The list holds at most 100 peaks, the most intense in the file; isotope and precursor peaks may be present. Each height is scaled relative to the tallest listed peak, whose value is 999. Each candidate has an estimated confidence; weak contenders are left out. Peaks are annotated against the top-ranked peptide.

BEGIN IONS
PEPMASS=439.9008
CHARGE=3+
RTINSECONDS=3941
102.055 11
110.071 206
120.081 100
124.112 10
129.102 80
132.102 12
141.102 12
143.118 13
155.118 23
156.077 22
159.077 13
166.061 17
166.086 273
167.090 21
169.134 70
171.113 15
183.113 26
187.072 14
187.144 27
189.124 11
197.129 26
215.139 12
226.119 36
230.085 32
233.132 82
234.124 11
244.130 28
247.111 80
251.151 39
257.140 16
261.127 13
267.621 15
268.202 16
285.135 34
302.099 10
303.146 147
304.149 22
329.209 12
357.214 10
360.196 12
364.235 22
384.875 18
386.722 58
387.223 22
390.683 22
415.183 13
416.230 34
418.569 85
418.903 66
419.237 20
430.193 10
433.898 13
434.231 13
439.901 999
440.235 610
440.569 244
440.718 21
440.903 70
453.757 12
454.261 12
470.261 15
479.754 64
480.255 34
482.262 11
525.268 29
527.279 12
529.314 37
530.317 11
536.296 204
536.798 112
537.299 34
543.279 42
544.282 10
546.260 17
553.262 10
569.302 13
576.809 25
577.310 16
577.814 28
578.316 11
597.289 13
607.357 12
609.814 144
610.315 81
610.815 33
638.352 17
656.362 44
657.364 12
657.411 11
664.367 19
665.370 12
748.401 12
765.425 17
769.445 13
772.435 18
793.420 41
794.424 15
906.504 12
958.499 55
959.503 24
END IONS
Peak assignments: y1+ (166.086) | y2+ (303.146) | y3+ (416.230) | y4+ (529.314) | y5+ (657.411) | y5++ (329.209) | y6+ (772.435) | y6++ (386.722) | y8+ (958.499) | y8++ (479.754) | y9++ (536.296) | y10++ (609.814) | b2+ (247.111) | b3+ (360.196) | b5+ (546.260) | b10++ (576.809) | y2-H2O+ (285.135) | y10-CH4SO++ (577.814) | b2-CH4SO+ (183.113) | b5-CH4SO+ (482.262) | b6-CH4SO+ (597.289) | precursor-CH4SO+++ (418.569) | precursor-H2O+++ (433.898) | precursor+++ (439.901) | internal IG-CO (143.118) | internal GE-CO (159.077) | internal IG (171.113) | internal GE (187.072) | internal M(ox)I-CO (233.132) | internal DK (244.130) | internal IH (251.151) | internal M(ox)I (261.127) | internal GED (302.099) | internal DKL (357.214) | internal LIH (364.235) | internal IGED (415.183) | internal GEDK (430.193) | imm(E) (102.055) | imm(H) (110.071) | imm(F) (120.081) | y1+ M+1 (167.090) | y2+ M+1 (304.149) | y6++ M+1 (387.223) | precursor-CH4SO+++ M+1 (418.903) | precursor-CH4SO+++ M+2 (419.237) | precursor-H2O+++ M+1 (434.231) | precursor+++ M+1 (440.235) | precursor+++ M+2 (440.569) | precursor+++ M+3 (440.903) | y8++ M+1 (480.255) | y4+ M+1 (530.317) | y9++ M+1 (536.798) | y9++ M+2 (537.299) | b10++ M+1 (577.310) | y10-CH4SO++ M+1 (578.316) | y10++ M+1 (610.315) | y10++ M+2 (610.815) | y8+ M+1 (959.503)
Best match: VM(ox)IGEDKLIHF
Chance of being right: 99%
Modifications: oxidation on M2
Explained intensity: 83%
Cleavages seen: 9 of 10
Source protein: T-complex protein 1 subunit beta (CCT2, P78371)
Position in protein: 352-362
Organism: Homo sapiens
Residues whose order the peaks leave open: G4-E5

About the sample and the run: Species: Homo sapiens. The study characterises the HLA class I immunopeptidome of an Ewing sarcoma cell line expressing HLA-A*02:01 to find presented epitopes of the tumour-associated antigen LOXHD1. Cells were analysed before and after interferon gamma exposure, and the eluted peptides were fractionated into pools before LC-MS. The sample: run type: fraction series; strain: SK-N-MC expressing HLA-A*02:01; material: cells; health: Ewing sarcoma; treatment: interferon gamma; dose: 100 IU/mL; time: 24 h; extract: HLA class I peptides (bb7.2 immunoprecipitation); fraction: 7. Data were acquired on peptides that had not been treated with a protease. Recorded with HCD fragmentation (instrument: Orbitrap Fusion).